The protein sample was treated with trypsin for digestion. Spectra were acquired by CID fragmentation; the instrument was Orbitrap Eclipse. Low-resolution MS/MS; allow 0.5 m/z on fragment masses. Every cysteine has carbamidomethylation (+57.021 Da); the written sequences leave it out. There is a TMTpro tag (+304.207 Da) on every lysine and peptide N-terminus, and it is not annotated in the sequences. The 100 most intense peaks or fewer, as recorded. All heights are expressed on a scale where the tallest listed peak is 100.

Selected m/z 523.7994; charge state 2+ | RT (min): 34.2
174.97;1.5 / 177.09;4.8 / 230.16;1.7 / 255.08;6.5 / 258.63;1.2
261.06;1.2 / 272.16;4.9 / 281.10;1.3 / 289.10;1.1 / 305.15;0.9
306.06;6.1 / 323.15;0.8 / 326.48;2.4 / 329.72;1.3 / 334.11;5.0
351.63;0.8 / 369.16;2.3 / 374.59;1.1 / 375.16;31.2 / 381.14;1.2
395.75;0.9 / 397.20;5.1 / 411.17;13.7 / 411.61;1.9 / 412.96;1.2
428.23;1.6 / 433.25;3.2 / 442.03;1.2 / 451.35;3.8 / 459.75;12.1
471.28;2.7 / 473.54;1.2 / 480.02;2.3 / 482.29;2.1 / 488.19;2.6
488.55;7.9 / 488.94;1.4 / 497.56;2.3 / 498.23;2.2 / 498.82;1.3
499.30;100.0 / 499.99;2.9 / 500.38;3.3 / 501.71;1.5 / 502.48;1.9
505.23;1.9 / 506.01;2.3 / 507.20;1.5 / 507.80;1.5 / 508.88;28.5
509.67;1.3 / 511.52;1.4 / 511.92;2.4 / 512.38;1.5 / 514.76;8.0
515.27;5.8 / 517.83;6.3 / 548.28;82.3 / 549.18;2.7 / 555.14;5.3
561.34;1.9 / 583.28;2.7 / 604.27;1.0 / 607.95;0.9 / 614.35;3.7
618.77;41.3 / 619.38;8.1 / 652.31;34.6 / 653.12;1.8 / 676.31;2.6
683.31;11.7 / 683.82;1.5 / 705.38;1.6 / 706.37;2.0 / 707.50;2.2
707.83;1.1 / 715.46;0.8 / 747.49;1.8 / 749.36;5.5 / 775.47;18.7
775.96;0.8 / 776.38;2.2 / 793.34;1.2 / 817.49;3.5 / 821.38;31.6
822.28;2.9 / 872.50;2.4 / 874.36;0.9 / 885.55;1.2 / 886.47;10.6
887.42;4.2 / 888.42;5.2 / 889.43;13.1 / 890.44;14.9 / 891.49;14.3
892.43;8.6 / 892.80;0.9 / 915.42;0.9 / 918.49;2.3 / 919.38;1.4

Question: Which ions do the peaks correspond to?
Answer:
- 255.08: y2-NH3
- 272.16: y2
- 411.17: y4-NH3
- 433.25: b1
- 482.29: y5-NH3
- 499.30: y5
- 548.28: b2
- 549.18: b2 iso1
- 614.35: y6
- 619.38: b3
- 676.31: b4
- 775.47: b5
- 872.50: b6

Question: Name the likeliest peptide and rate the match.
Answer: QDAGVPR
Estimated probability: 99%
Close rivals: none in contention

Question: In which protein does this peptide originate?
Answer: Transcriptional regulator, AraC family (KY5_2932, A0A291Q826), residues 50 to 56; the same sequence is also encoded elsewhere (other genes: 1).

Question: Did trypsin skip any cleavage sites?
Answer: Missed sites: 0.

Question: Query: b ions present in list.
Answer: b1, b2, b3, b4, b5 and b6.

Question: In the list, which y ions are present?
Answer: y2, y5 and y6.